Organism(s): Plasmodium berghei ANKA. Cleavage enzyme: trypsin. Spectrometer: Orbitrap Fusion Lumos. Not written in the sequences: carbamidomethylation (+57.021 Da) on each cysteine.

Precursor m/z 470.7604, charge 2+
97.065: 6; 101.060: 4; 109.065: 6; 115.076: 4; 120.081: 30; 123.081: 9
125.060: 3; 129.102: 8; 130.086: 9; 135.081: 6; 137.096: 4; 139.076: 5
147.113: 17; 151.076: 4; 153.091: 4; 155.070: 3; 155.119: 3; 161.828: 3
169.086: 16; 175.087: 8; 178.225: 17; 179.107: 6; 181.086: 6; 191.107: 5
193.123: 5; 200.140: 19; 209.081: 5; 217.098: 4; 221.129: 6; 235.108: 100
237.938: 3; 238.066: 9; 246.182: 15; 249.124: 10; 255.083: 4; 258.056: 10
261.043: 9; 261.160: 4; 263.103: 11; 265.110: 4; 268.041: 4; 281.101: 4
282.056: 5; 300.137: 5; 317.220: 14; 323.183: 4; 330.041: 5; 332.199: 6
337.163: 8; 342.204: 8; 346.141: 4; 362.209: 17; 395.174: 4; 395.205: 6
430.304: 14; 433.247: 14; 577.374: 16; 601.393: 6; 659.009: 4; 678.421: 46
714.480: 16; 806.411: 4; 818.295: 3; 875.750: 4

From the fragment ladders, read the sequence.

The precursor sits at m/z 470.7604 with charge 2+, so the neutral mass is 939.506 Da.

y ladder, starting at 19.018 for water plus a proton, read from the C-terminus:
y1 147.113: +128.095 = K
y2 246.182: +99.069 = V
y3 317.220: +71.038 = A
y4 430.304: +113.084 = L/I
y5 577.374: +147.070 = F
y6 678.421: +101.047 = T
From the last y ion to the intact peptide (MH+): 262.09 = tentatively D + F, or M + M, order unknown

That gives [262.09 Da]TFLAVK; these steps do not settle the rest. L = Leu or Ile.

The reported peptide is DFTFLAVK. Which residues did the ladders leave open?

Gap 262.09 -> DF (262.095)
Its calculated mass is 939.507 Da, and the precursor gives 939.506.

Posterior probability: 99%
Peak labels: 120.08 -> Imm-F; 129.10 -> y_1-H2O; 130.09 -> y_1-NH3; 147.11 -> y_1; 221.13 -> int. FT-CO; 235.11 -> a_2; 246.18 -> y_2; 249.12 -> int. FT; 261.16 -> int. FL; 263.10 -> b_2; 317.22 -> y_3; 332.20 -> int. FLA; 346.14 -> b_3-H2O; 362.21 -> int. TFL; 430.30 -> y_4; 433.25 -> int. TFLA; 577.37 -> y_5; 678.42 -> y_6